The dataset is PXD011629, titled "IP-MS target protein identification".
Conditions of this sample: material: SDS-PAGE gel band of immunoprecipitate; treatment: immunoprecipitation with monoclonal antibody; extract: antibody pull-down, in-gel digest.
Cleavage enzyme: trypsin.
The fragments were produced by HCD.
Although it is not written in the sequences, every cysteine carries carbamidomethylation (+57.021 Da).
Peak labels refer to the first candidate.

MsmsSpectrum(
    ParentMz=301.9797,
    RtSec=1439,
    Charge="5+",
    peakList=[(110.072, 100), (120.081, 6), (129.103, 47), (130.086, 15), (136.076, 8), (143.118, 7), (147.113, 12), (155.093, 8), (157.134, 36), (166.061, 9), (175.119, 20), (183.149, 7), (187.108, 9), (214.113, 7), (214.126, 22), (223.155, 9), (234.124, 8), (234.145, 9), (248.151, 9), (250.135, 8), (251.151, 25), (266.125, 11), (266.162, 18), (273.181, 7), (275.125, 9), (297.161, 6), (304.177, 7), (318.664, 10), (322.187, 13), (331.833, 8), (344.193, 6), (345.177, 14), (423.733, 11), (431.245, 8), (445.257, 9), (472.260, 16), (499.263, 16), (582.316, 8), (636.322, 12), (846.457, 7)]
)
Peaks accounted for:
110.072	immonium H
129.103	y1-H2O
130.086	y1-NH3
147.113	y1
157.134	a2
223.155	LH-CO internal
234.145	y2
250.135	y4++
251.151	LH internal
266.125	HQ internal
266.162	HK internal
273.181	b5-H2O++
275.125	HH internal
318.664	y5++
322.187	ALH internal
344.193	y3-H2O
345.177	y3-NH3
423.733	y7++
445.257	PPLH internal
472.260	y8++
499.263	y4
582.316	PPLHH internal
636.322	y5
846.457	y7
Putative IDs:
- LALHKPPLHHQSK | 0.98
Modifications: none
Theoretical neutral mass: 1504.8627 Da
Precursor mass error: -0.4 ppm
Matched intensity: 74%
Bonds covered: 6 of 12
Source protein: Cleavage and polyadenylation specificity factor subunit 1 (CPSF1, Q10570)
Protein positions: 682-694
Taxon: Homo sapiens
Precursor neutral mass: 1504.862 Da
Residues whose order the peaks leave open: L1-K5, P7-L8, H10-Q11